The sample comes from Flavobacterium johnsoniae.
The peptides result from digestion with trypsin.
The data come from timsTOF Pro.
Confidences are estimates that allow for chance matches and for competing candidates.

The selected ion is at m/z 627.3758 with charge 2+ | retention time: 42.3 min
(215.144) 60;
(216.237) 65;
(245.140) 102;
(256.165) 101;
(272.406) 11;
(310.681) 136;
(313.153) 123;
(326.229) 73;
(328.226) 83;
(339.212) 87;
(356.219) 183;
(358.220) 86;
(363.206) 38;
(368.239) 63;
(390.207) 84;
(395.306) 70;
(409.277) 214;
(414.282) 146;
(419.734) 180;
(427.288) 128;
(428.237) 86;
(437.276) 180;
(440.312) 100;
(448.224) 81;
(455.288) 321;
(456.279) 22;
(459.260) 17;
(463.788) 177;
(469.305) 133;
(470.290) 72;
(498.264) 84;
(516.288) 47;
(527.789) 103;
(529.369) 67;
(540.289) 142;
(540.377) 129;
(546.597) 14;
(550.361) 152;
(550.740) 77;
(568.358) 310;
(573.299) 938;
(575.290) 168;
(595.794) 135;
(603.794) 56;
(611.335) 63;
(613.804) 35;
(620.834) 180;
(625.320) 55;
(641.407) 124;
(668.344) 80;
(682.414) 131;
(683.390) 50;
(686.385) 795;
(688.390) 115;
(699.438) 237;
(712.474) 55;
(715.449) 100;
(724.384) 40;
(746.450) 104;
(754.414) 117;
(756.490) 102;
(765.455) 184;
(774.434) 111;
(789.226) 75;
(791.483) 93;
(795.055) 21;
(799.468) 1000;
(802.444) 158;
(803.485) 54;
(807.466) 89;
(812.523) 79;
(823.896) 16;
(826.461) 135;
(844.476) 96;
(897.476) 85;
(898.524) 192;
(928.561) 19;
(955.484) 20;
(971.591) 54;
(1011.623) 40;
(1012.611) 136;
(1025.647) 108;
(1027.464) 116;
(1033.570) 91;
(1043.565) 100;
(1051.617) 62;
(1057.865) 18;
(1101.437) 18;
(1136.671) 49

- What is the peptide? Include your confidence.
  1) EIIVLLGGPGTGK - 99%

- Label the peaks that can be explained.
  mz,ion
459.260,y(5)
573.299,y(7)
686.385,y(8)
799.468,y(9)
1011.623,y(11)
356.219,b(3)
455.288,b(4)
498.264,y(6)-18
437.276,b(4)-18
550.361,b(5)-18
328.226,a(3)
313.153,int. GPGT

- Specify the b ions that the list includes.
  b3 and b4.

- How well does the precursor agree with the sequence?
  m/z (calc) = 627.3768; error = -1.6 ppm.

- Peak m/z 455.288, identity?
  Assignment for m/z 455.288: b(4), i.e. the first 4 residues (EIIV), charge 1+.

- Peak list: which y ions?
  y5, y7, y8, y9 and y11.